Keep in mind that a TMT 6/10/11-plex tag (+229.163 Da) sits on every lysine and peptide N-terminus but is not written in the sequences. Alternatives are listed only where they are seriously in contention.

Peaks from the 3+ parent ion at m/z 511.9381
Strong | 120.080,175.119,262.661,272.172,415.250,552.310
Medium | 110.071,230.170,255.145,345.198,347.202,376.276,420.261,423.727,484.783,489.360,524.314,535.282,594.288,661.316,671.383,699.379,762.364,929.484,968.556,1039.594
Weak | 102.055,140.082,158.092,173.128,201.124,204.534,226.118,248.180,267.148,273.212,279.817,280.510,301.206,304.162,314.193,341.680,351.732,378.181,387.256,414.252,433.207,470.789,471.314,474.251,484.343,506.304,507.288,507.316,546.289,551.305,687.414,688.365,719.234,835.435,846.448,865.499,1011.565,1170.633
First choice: ANHFFTVTDPR
How sure: 0.99
Mods: only the fixed ones
Molecular formula: C67[13C]4H105N18[15N]O19
Calculated mass: 1532.7939 Da
Share of listed intensity explained: 69%
Backbone bonds with an ion: 8 of 10
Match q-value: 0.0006
Measured neutral mass: 1532.792 Da
Order taken from the database: V7-D9
Fragment ions: imm H 110.071, imm F 120.080, y(1)-NH3 158.092, internal TV-CO 173.128, y(1) 175.119, internal TV 201.124, cleaved tag 230.170, y(2)-NH3 255.145, y(2) 272.172, a(1) 273.212, b(1) 301.206, b(4)-NH3++ 341.680, a(2) 387.256, b(2) 415.250, b(5)++ 423.727, b(6)++ 474.251, a(3) 524.314, b(3)-NH3 535.282, b(3) 552.310, a(4) 671.383, y(6) 688.365, b(4) 699.379, y(7) 835.435, b(5) 846.448, b(6)-H2O 929.484

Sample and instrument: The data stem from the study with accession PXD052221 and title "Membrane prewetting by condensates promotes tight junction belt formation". The biological material was derived from Canis lupus familiaris. Time-resolved APEX2 proximity proteomics of ZO-1 in MDCK-II cells after a calcium switch, to follow how tight junction composition changes during belt assembly. Samples are compared with the calcium-depleted state (time zero) using TMT10plex labelling. Recorded for this sample: strain: MDCK-II. Enzyme: trypsin. Instrument for these spectra: Orbitrap Fusion Lumos.